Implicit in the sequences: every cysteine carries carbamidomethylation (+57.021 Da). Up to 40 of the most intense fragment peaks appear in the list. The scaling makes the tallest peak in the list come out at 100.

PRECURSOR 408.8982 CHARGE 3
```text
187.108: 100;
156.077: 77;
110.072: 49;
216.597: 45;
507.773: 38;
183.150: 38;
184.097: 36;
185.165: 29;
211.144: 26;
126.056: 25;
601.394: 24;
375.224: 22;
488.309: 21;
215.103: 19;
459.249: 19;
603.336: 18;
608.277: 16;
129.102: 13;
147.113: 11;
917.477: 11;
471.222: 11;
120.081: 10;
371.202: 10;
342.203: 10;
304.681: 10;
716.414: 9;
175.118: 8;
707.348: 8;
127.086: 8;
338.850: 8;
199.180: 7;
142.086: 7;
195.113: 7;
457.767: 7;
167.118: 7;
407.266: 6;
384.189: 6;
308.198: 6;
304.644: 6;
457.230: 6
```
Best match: IPPPLVHSK[Succinyl]H
Match confidence: probable, 90%
Competing matches: none close
Modifications: succinylation on K9 | Theoretical neutral mass: 1223.6663 Da | Precursor error: +5.3 ppm | Share of listed intensity explained: 42% | Bonds covered: 8 of 9 | Organism: Mus musculus | Observed mass: 1223.673 Da
Fragment annotation: [(110.072, "immonium H"), (156.077, "y1"), (183.150, "a2"), (211.144, "b2"), (304.644, "y4^2"), (308.198, "b3"), (338.850, "y8^3"), (371.202, "y9^3"), (384.189, "y2"), (407.266, "PPLV internal"), (459.249, "y7^2"), (471.222, "y3"), (507.773, "y8^2"), (608.277, "y4"), (707.348, "y5"), (917.477, "y7")]

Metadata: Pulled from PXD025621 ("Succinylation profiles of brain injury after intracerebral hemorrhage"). The material is from Mus musculus. Experimental condition: strain: C57BL/6; material: brain tissue; treatment: sham (saline injection); time: 3 days after surgery; extract: succinyllysine-enriched peptides. The peptides result from digestion with trypsin. Acquisition: HCD on Q Exactive HF.